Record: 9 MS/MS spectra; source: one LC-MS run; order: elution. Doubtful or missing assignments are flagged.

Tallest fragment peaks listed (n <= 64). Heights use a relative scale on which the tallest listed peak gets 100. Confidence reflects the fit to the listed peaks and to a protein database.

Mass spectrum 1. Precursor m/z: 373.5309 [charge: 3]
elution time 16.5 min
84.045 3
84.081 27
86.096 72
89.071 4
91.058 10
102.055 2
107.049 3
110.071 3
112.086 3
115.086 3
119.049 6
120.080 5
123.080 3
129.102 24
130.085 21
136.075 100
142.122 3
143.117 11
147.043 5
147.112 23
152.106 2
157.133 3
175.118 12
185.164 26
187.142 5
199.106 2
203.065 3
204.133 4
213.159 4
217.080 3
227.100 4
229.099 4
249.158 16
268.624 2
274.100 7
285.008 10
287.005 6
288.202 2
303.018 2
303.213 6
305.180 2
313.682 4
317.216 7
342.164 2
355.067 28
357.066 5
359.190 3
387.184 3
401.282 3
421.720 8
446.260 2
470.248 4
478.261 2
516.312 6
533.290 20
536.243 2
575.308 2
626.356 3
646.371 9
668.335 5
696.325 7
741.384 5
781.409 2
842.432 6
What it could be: no peptide assigned

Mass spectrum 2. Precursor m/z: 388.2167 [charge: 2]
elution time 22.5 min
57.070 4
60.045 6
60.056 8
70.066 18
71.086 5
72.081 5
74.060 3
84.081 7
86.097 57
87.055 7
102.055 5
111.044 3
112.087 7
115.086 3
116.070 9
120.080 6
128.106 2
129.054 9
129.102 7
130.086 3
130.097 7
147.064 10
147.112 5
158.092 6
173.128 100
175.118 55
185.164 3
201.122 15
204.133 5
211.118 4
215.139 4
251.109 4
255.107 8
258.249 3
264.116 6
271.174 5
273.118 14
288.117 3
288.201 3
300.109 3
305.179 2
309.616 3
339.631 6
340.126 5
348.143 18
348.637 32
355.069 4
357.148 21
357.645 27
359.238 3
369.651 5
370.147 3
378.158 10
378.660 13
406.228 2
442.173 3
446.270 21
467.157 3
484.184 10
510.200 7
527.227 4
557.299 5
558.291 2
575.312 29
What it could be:
1. SLESAIR (90%)
Error: -6.1 ppm; From protein: Glucose-6-phosphate isomerase (NITMOv2_0275, A0A0K2G769)
Assigned peaks: [(173.13, "a2"), (86.10, "imm. L/I"), (175.12, "y1"), (575.31, "y5"), (446.27, "y4"), (201.12, "b2"), (112.09, "imm. R-NH3"), (158.09, "y1-NH3"), (60.05, "a1"), (557.30, "y5-H2O"), (102.06, "imm. E"), (271.17, "y2-NH3"), (359.24, "y3"), (288.12, "int. ESA"), (288.20, "y2"), (558.29, "y5-NH3")]

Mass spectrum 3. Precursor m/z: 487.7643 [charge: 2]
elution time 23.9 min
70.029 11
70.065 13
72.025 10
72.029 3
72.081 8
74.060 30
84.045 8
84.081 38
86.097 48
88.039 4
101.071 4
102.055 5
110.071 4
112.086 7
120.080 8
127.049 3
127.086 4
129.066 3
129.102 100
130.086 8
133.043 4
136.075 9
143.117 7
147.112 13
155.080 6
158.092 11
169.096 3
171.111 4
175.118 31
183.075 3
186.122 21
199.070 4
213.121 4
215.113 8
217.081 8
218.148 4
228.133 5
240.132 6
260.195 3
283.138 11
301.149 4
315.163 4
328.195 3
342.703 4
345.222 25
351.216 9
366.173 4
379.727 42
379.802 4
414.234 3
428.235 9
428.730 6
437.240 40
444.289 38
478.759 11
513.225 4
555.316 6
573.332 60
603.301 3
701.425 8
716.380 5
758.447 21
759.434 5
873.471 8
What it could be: no peptide assigned

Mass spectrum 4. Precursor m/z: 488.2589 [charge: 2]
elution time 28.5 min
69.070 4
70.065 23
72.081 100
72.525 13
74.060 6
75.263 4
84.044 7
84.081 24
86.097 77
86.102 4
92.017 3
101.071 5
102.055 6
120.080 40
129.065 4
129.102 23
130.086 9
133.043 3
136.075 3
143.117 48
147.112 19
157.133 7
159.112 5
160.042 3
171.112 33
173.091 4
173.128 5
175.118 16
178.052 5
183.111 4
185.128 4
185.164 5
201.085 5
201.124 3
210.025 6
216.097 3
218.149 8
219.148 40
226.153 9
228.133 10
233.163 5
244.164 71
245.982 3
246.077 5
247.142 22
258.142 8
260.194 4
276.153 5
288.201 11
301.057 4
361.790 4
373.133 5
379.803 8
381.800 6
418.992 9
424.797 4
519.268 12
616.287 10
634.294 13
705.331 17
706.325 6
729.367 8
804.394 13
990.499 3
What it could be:
1. VFIAEGDPK (45%)
Assigned peaks: [(72.08, "imm. V"), (86.10, "imm. L/I"), (244.16, "y2"), (120.08, "imm. F"), (219.15, "a2"), (84.08, "imm. K-NH3"), (70.07, "imm. P"), (129.10, "y1-H2O"), (247.14, "b2"), (147.11, "y1"), (616.29, "y6"), (226.15, "y2-H2O"), (130.09, "y1-NH3"), (729.37, "y7"), (84.04, "imm. E-H2O"), (157.13, "int. IA-CO"), (102.06, "imm. E"), (373.13, "int. AEGD"), (201.09, "int. AE"), (185.13, "int. IA"), (173.09, "int. AE-CO")]

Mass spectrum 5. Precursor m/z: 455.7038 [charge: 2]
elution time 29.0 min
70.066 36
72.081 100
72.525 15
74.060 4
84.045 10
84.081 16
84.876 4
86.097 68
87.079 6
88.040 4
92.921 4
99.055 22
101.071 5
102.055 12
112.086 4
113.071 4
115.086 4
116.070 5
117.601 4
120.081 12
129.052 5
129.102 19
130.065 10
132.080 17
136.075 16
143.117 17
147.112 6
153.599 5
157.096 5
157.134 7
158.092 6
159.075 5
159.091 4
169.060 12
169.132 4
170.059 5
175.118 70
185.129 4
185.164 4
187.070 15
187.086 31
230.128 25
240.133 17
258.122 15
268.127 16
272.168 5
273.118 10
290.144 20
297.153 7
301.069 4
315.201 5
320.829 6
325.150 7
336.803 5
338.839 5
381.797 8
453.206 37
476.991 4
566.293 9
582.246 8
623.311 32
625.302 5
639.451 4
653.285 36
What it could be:
1. AWAYEDR (50%)
Assigned peaks: [(175.12, "y1"), (653.29, "y5"), (230.13, "a2"), (290.14, "y2"), (136.08, "imm. Y"), (258.12, "b2"), (102.06, "imm. E"), (84.05, "imm. E-H2O"), (273.12, "y2-NH3"), (582.25, "y4"), (158.09, "y1-NH3"), (112.09, "imm. R-NH3"), (159.09, "imm. W"), (88.04, "imm. D")]

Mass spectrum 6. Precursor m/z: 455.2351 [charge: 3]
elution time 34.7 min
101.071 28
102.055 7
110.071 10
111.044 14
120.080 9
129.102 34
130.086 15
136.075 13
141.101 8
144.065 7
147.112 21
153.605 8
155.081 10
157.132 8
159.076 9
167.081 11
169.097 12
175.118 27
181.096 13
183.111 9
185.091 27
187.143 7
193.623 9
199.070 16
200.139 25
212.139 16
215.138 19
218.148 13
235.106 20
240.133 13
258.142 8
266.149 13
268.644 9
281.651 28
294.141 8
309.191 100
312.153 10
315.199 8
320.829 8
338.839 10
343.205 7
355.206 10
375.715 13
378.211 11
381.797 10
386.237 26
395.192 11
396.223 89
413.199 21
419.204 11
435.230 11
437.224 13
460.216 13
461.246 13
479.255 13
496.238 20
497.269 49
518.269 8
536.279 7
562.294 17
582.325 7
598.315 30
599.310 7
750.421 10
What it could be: no reliable match

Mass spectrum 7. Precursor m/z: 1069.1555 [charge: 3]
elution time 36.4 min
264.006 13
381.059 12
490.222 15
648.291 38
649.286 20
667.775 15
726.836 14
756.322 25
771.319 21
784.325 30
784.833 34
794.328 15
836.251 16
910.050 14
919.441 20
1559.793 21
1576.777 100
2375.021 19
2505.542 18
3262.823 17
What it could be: unassigned

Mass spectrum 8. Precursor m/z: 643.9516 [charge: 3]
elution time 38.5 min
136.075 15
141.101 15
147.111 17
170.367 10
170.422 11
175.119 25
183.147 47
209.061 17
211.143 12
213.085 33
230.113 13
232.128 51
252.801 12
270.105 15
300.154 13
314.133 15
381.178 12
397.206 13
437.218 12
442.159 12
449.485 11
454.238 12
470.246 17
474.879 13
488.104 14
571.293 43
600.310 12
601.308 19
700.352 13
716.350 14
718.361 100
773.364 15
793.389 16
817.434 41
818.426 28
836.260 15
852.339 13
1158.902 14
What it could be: no peptide assigned

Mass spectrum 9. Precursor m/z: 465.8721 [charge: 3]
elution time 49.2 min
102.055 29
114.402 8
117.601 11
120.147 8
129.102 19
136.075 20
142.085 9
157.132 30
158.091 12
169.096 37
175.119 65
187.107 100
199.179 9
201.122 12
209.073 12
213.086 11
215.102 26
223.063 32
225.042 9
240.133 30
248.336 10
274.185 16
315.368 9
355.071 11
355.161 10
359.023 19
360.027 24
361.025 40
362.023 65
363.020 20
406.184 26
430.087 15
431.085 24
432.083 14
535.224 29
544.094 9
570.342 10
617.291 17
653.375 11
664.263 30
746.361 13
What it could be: not identified

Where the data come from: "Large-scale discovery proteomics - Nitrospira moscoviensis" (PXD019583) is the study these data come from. Sampled organism(s): Nitrospira moscoviensis. Sample conditions: run type: fraction series; strain: M-1; genome: NZ_CP011801.1; material: cells; medium: NOB mineral salts medium with nitrite; setting: membrane bioreactor, steady state; extract: soluble protein fraction, high pH reversed-phase fractionated; fraction: high pH fraction 2. The peptides come from proteins digested with trypsin. The instrument was Q Exactive.